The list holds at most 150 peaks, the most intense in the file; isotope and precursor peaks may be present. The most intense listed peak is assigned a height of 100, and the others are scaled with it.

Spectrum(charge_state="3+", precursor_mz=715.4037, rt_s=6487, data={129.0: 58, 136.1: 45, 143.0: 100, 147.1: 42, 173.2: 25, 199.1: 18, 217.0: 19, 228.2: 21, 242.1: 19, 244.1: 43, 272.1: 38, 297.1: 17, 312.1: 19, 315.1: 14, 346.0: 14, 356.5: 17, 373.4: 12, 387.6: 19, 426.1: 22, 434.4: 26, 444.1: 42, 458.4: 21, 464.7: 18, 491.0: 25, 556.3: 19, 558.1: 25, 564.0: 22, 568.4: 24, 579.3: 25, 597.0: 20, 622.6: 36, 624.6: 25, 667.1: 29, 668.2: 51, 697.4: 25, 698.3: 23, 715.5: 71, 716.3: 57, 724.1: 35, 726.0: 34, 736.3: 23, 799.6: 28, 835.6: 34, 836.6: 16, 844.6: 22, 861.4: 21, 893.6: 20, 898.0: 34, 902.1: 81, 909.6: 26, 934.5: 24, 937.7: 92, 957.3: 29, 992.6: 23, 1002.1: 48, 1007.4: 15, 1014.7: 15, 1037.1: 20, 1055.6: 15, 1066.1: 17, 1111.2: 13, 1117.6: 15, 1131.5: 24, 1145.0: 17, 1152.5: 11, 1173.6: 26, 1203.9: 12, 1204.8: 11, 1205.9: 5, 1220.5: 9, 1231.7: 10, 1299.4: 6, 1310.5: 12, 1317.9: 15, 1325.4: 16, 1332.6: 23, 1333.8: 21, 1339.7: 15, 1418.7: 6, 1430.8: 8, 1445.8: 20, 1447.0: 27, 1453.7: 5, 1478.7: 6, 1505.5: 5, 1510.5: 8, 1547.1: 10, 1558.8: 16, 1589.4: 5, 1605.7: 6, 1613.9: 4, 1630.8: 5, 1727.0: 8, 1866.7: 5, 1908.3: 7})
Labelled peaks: b2 at 143.0 | y1-H2O at 129.0 | y17 3+ at 668.2 | imm. Y at 136.1 | a3 at 244.1 | y1 at 147.1 | y4 at 444.1 | b3 at 272.1 | y11 2+ at 667.1 | y7 at 799.6 | y8-H2O at 909.6 | b17-NH3 2+ or b17-H2O 2+ at 934.5 | y17-H2O 2+ at 992.6 | y12 at 1445.8 | y18 2+ at 1037.1 | y2-H2O at 242.1 | y13 at 1558.8 | a4 at 315.1 | y3 at 373.4 | y10 at 1203.9 | y10 M+1 at 1204.8
Proposed sequence: AAEADQIIEYLKQQVALLK
Est. probability: 0.99
Not ruled out: none
Chemical formula: C97H162N24O30
Error: +0.2 ppm
Cleavages seen: 11 of 18
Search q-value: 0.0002
Order taken from the database: A4-Q6, Y10-K12, Q13-V15

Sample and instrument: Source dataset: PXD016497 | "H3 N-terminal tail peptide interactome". In terms of species, the sample is from Xenopus laevis. Sample conditions: material: egg extract; extract: biotinylated H3.3 N-terminal tail peptide pull-down, streptavidin beads. Cleavage enzyme: trypsin. MS2 spectra: HCD, acquired on Orbitrap Fusion. Fragment masses are of low resolution, good to about 0.5 m/z.